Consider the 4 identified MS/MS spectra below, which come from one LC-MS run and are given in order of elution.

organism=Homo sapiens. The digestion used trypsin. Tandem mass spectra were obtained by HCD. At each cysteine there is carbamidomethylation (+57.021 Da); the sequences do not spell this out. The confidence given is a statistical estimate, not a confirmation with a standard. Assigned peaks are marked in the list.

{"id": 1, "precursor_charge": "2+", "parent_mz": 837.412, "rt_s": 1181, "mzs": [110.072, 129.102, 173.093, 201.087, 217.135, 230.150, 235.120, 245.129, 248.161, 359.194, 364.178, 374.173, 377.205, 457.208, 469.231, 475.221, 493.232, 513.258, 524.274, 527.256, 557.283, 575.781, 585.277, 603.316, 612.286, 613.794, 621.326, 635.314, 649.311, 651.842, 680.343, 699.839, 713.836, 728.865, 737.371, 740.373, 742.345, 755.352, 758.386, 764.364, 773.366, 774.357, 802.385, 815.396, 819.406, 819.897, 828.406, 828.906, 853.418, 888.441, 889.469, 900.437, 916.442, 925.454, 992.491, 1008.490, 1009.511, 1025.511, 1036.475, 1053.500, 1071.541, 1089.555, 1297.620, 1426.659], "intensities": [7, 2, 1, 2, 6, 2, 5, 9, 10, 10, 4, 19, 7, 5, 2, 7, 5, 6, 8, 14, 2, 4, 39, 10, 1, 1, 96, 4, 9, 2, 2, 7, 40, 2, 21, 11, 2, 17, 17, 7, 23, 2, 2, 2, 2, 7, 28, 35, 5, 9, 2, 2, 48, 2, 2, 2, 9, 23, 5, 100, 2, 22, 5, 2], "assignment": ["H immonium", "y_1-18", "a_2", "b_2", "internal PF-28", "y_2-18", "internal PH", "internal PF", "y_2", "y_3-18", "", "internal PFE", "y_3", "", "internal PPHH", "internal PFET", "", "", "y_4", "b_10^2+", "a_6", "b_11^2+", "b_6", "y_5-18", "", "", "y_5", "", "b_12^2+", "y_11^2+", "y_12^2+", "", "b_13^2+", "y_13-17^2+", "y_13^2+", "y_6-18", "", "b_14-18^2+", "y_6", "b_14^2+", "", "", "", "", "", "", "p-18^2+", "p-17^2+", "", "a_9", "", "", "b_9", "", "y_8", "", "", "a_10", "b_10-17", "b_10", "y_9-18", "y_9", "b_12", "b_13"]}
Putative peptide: AENGGRPPHHPFETK (confident, 99%)
Protein: Sclerostin (SOST, Q9BQB4); Protein's organism: Homo sapiens; Order not fixed by the main ion series: A1-E2, G5-R6, P8-H9

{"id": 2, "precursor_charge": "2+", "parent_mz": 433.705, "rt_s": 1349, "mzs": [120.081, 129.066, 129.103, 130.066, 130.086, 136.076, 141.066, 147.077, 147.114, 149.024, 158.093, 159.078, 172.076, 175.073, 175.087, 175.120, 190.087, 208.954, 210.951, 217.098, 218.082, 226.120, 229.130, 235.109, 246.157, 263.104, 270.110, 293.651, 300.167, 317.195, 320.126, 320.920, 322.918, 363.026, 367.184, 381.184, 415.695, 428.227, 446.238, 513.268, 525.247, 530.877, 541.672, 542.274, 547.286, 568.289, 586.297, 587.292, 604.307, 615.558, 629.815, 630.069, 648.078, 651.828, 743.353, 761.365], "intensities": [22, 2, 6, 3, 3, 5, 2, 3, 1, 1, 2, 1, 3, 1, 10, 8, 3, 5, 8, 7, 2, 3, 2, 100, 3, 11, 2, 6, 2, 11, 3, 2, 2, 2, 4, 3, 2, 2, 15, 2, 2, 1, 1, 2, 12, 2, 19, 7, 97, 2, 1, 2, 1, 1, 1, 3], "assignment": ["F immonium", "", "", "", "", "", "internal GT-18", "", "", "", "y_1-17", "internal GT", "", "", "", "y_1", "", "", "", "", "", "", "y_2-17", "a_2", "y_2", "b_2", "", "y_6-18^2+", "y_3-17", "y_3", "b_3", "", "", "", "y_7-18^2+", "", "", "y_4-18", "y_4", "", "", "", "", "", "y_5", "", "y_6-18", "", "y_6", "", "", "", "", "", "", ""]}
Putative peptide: DFGTEAAR (confident, 99%)
Protein: Sclerostin (SOST, Q9BQB4); Protein's organism: Homo sapiens; Order not fixed by the main ion series: D1-F2

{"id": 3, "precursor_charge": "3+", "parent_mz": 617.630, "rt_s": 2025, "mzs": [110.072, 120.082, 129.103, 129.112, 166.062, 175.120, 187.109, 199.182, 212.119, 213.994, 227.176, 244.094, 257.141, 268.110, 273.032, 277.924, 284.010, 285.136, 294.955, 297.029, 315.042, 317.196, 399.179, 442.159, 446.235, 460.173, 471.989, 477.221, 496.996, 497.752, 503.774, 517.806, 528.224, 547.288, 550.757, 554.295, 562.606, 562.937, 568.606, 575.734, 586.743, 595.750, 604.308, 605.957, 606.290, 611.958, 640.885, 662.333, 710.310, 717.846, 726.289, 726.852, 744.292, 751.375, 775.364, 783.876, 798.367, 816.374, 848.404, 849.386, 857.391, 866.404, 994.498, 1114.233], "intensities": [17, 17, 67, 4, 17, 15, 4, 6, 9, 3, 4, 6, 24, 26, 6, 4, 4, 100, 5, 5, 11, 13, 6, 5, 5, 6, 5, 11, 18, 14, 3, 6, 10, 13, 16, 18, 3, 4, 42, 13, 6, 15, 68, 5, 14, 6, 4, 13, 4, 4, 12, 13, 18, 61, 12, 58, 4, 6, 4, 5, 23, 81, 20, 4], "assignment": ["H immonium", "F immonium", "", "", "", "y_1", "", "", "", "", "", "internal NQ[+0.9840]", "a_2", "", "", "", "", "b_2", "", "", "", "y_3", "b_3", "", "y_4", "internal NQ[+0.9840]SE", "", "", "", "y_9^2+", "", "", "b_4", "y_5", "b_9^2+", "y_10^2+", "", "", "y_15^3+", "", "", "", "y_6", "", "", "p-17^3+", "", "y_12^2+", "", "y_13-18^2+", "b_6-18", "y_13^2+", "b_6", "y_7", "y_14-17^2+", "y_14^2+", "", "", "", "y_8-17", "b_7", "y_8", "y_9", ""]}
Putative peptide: FHNQ[+0.9840]SELKDFGTEAAR (confident, 98%)
Protein: Sclerostin (SOST, Q9BQB4); Protein's organism: Homo sapiens; Order not fixed by the main ion series: S5-E6

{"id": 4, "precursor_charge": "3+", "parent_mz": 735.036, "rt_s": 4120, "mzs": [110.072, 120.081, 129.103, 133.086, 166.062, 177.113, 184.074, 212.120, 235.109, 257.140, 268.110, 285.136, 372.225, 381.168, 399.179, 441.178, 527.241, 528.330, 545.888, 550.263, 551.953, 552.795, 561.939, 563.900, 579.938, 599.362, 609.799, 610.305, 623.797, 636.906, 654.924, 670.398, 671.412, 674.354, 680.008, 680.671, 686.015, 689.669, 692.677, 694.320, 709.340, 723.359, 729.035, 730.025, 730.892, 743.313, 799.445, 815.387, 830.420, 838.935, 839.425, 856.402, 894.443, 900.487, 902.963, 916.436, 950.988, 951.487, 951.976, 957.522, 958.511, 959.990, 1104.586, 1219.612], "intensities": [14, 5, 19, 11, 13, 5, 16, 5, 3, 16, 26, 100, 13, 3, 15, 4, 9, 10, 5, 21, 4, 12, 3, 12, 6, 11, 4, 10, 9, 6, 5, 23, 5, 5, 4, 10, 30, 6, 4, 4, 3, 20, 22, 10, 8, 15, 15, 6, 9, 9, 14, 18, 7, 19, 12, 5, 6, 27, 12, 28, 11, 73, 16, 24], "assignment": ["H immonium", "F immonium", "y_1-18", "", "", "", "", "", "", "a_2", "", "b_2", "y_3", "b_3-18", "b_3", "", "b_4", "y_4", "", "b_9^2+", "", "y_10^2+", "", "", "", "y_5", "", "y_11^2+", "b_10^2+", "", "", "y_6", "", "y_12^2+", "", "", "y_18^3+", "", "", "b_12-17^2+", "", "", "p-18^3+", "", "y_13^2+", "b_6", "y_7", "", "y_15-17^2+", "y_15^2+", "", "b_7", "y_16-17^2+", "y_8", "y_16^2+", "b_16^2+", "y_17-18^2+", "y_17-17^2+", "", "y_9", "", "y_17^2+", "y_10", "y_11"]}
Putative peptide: FHNQSELKDFGTEAARPQK (confident, 99%)
Protein: Sclerostin (SOST, Q9BQB4); Protein's organism: Homo sapiens; Order not fixed by the main ion series: S5-E6, P17-K19